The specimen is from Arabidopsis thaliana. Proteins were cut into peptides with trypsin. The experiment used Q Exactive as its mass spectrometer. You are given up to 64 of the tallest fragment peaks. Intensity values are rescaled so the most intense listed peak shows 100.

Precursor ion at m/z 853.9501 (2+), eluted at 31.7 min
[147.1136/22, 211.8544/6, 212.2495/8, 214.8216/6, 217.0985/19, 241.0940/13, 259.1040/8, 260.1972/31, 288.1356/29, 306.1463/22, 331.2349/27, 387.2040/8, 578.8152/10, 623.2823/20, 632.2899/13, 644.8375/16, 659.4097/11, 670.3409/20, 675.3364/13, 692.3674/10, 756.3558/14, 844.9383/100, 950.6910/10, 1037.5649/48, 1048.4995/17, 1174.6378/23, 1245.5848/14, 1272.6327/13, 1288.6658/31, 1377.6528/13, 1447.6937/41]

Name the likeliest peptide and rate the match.
- FSALNHTNYSQLALK [0.99]

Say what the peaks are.
y1	147.1136
b2-H2O	217.0985
y2	260.1972
b3-H2O	288.1356
b3	306.1463
y3	331.2349
y10-H2O²⁺	578.8152
b11-H2O²⁺	623.2823
b11²⁺	632.2899
y11²⁺	644.8375
y6	659.4097
b6	670.3409
y12-H2O²⁺	692.3674
parent-H2O²⁺	844.9383
y9	1037.5649
b9	1048.4995
y10	1174.6378
b11-H2O	1245.5848
y11	1288.6658
b13	1447.6937

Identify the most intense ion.
Ion parent-H2O²⁺ is the peak at m/z 844.9383: the whole peptide after loss of water.

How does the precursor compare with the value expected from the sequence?
Taking 853.9467 as the calculated m/z, the error equals +4.0 ppm.

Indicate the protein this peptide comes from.
Acetyl-CoA carboxylase 2 (ACC2, F4I1L3), residues 1083 to 1097; the same sequence is also encoded elsewhere (other genes: 4).